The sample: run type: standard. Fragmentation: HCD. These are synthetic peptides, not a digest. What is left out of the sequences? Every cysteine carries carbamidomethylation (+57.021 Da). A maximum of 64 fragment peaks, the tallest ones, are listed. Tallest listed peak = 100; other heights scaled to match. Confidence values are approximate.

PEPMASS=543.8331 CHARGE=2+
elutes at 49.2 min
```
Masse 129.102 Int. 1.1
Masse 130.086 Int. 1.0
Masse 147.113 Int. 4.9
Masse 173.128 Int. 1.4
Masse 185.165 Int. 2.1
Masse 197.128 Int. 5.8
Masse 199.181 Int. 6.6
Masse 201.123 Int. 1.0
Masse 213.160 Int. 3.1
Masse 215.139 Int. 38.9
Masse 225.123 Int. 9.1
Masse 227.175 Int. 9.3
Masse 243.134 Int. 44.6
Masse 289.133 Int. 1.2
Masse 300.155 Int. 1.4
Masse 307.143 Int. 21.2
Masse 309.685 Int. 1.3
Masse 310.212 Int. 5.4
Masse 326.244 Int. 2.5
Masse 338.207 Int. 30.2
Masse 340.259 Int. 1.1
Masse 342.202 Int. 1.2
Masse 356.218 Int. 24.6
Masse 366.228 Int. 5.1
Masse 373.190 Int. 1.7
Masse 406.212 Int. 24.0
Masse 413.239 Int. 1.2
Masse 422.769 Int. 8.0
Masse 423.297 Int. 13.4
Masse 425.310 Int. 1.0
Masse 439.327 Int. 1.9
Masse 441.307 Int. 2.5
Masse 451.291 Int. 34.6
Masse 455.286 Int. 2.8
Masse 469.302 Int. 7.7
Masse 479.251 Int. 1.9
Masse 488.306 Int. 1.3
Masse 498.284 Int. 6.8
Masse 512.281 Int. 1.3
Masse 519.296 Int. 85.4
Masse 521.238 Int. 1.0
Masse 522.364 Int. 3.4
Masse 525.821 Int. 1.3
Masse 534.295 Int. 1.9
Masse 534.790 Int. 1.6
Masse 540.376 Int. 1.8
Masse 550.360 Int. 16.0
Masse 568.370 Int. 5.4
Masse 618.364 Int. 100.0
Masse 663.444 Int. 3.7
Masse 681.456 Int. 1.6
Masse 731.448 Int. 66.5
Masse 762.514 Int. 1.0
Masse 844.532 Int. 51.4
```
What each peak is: 147.11 is y1, 307.14 is y2, 406.21 is y3, 519.30 is y4, 618.36 is y5, 309.69 is y5²⁺, 731.45 is y6, 366.23 is y6²⁺, 844.53 is y7, 422.77 is y7²⁺, 243.13 is b2, 356.22 is b3, 469.30 is b4, 568.37 is b5, 681.46 is b6, 129.10 is y1-H2O, 130.09 is y1-NH3, 289.13 is y2-H2O, 225.12 is b2-H2O, 338.21 is b3-H2O, 451.29 is b4-H2O, 550.36 is b5-H2O, 663.44 is b6-H2O, 762.51 is b7-H2O, 215.14 is a2, 441.31 is a4, 540.38 is a5, 185.17 is int LV-CO, 199.18 is int LL-CO, 213.16 is int LV, 227.18 is int LL, 326.24 is int LLV, 340.26 is int LLL, 373.19 is int LVC, 425.31 is int LVLV, 439.33 is int LLLV
Candidate sequences:
  ELLLVLVCK - 99%
PTMs: only the fixed ones
Explained intensity: 92%
Precursor neutral mass: 1085.652 Da
Order not shown by the fragments: E1-L2